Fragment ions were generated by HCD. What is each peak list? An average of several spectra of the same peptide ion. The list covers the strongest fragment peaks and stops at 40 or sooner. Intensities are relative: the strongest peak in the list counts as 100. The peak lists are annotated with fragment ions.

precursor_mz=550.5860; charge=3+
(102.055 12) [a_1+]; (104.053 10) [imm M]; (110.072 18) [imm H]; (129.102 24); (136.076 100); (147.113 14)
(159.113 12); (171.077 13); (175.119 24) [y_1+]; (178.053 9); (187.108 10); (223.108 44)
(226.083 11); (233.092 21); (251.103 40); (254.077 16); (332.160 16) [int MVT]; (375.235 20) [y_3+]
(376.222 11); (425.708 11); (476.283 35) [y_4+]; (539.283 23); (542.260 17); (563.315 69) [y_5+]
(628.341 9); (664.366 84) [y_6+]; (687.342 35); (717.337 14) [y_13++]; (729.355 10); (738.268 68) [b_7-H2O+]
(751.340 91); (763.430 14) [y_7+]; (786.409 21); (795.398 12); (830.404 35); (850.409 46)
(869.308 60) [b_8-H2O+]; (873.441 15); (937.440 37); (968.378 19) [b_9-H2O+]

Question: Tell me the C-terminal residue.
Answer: Arginine [R].

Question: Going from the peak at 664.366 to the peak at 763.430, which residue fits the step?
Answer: The residue matching the gap of 99.064 is valine (V), residue mass 99.068.

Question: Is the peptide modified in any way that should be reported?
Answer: No, nothing to report.

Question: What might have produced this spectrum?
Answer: ESASDHEMVTSTSLR
Estimated confidence: near certain

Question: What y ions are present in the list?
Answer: y1, y3, y4, y5, y6, y7 and y13.

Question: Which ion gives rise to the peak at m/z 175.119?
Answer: The signal at m/z 175.119 corresponds to y_1+, namely the last residue (R), charge 1+.